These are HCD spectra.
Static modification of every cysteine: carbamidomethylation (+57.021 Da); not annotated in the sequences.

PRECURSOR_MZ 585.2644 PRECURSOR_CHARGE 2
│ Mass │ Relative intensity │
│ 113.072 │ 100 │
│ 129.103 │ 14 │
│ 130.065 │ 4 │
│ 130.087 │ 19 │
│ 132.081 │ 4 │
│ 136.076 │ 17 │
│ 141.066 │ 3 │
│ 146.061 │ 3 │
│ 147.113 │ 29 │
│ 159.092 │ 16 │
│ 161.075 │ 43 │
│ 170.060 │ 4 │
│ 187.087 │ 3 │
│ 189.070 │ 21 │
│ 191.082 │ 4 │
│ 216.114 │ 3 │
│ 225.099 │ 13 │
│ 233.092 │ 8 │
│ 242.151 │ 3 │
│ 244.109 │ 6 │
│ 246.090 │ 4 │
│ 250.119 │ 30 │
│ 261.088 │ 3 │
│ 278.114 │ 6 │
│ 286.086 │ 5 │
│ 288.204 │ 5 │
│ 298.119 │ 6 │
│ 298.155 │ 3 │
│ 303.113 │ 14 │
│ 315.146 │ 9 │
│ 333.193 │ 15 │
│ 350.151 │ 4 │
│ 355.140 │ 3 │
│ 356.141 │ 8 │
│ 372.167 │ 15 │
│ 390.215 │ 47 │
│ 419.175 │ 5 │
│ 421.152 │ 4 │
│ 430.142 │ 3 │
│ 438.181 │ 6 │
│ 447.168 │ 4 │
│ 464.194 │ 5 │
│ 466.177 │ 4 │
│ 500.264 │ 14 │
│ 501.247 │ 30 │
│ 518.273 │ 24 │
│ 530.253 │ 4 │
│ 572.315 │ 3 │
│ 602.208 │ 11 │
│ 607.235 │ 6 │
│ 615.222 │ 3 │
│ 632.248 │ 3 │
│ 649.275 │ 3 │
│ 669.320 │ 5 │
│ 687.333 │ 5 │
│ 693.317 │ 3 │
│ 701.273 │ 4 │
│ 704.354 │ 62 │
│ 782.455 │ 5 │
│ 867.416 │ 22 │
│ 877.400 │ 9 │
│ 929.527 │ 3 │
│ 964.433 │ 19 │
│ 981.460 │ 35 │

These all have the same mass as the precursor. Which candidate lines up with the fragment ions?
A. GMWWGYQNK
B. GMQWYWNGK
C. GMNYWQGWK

The answer is C.

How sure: 99%
Identified fragments: y5 704.35, y3 390.22, a2 161.08, y7 981.46, y4-NH3 501.25, internal NY-CO 250.12, y1 147.11, y4 518.27, y6 867.42, b2 189.07, y7-NH3 964.43, y1-NH3 130.09, immonium Y 136.08, immonium W 159.09, y2 333.19, internal WQG 372.17, y1-H2O 129.10, y4-H2O 500.26, b3 303.11, internal WQ 315.15, a4 438.18, internal NY 278.11, internal GW 244.11, y5-NH3 687.33, b3-NH3 286.09, internal NYW 464.19, b4 466.18, internal MN 246.09, internal YW 350.15, internal GW-CO 216.11